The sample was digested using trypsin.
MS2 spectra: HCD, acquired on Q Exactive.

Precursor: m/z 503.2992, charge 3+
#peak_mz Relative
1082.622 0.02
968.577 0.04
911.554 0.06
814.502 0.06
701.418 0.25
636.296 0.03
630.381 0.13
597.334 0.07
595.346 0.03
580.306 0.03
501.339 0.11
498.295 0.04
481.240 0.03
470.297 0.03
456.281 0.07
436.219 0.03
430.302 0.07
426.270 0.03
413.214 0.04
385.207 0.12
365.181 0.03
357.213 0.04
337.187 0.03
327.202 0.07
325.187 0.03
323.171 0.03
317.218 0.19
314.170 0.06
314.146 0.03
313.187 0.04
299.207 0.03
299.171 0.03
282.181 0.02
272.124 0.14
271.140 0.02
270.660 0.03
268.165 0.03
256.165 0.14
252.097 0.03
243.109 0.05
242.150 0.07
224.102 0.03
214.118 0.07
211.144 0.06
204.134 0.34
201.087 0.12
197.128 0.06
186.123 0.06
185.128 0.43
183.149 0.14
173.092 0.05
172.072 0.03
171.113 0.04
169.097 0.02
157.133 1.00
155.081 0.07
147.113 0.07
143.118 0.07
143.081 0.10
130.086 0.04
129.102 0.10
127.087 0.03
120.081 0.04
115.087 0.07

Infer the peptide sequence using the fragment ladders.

The precursor at m/z 503.2992 with charge 3+ has a neutral mass of 1506.876 Da.

y series | from C-terminus | start H2O + H+ (19.018):
y1 147.113: +128.095 = K
y2 204.134: +57.021 = G
y3 317.218: +113.084 = L/I
y4 430.302: +113.084 = L/I
y5 501.339: +71.037 = A
y6 630.381: +129.042 = E
y7 701.418: +71.037 = A
y8 814.502: +113.084 = L/I
y9 911.554: +97.052 = P
y10 968.577: +57.023 = G
y11 1082.622: +114.045 = N
Taking the last y ion from MH+ leaves 425.26 = a gap that this step does not resolve

Reading from the N-terminal end, the b series starts at a proton (1.007):
b2 185.128: +184.121 = maybe A + L/I; order not shown
b3 256.165: +71.037 = A
b4 327.202: +71.037 = A
b5 426.270: +99.068 = V
b7 597.334: +171.064 = maybe G + N; order not shown

So far the sequence reads {184.121}AAVNGPLAEALLGK, with masses in place of the unread parts. Any L could be I.

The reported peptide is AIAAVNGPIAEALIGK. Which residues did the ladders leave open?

184.121 = AI (calculated 184.121)
The peptide's calculated mass is 1506.877 Da.

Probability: 99%
Fragment assignments: int. AA-CO (115.087) | int. GP-CO (127.087) | y1-H2O (129.102) | y1-NH3 (130.086) | int. AA (143.081) | int. AV-CO (143.118) | y1 (147.113) | int. GP (155.081) | a2 (157.133) | int. AV (171.113) | int. NG (172.072) | int. AE-CO (173.092) | int. PI-CO (183.149) | b2 (185.128) | y2-H2O (186.123) | int. AE (201.087) | y2 (204.134) | int. PI (211.144) | int. VN (214.118) | int. AAV (242.150) | b3 (256.165) | int. GPI (268.165) | int. VNG (271.140) | int. AEA (272.124) | int. PIA (282.181) | y3-H2O (299.207) | int. IAE (314.170) | y3 (317.218) | b4 (327.202) | int. IAEA (385.207) | b5 (426.270) | y4 (430.302) | y9^2+ (456.281) | y5 (501.339) | b7-NH3 (580.306) | int. PIAEAL (595.346) | b7 (597.334) | y6 (630.381) | y7 (701.418) | y8 (814.502) | y9 (911.554) | y10 (968.577) | y11 (1082.622)